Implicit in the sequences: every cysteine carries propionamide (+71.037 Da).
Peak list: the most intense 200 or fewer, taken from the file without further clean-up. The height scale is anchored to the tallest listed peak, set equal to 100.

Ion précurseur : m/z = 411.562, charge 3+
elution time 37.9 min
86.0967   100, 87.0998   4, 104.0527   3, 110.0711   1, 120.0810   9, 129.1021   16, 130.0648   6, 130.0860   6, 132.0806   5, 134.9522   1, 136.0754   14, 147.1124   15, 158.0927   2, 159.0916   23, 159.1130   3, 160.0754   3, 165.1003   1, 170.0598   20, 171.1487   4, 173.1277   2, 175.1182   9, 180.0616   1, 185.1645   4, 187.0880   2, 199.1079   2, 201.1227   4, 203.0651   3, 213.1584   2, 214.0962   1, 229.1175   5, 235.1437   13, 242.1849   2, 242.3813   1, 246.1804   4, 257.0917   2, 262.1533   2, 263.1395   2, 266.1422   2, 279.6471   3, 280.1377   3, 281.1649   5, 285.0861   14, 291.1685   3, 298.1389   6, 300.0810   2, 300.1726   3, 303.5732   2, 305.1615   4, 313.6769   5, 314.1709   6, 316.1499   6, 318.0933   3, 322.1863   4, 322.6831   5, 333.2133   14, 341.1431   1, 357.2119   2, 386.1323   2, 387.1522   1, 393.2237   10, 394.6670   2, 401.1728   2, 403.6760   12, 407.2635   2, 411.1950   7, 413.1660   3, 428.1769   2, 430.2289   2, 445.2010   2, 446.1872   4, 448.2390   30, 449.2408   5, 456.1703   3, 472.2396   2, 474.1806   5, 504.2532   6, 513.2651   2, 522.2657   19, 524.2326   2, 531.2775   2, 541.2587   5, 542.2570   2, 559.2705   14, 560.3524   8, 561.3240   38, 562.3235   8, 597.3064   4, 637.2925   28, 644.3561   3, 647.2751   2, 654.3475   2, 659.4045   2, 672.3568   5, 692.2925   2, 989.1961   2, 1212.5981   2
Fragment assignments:
147.11: y1 +K
246.18: y2 +V
333.21: y3 +S
448.24: y4 +D
561.32: y5 +I
281.16: y5++
242.18: b2 +IK
357.21: b3 +D
472.24: b4 +D
559.27: b5 +S
280.14: b5++
672.36: b6 +I
393.22: b7++ +I
129.10: y1-H2O
130.09: y1-NH3
430.23: y4-H2O
541.26: b5-H2O
654.35: b6-H2O
531.28: a5
644.36: a6
173.13: int SI-CO
201.12: int SI
203.07: int DS
229.12: int ID
298.14: int DSI-H2O
300.08: int DDS-H2O
316.15: int DSI
318.09: int DDS
446.19: int KDDS
86.10: immonium L/I
87.10: immonium L/I isotope
449.24: y4 isotope
542.26: b5-H2O isotope
562.32: y5 isotope
Top candidate: IKDDSIIDSVK
Confidence in the match: high
Modifications: none
Taxon: Bos taurus

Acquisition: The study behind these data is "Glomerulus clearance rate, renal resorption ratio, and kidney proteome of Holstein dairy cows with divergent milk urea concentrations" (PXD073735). The sample material stems from Bos taurus. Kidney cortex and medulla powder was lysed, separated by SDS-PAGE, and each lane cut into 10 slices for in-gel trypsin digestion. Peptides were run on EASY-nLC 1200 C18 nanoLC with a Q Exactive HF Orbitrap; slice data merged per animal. The digestion used trypsin. Spectra from Q Exactive HF.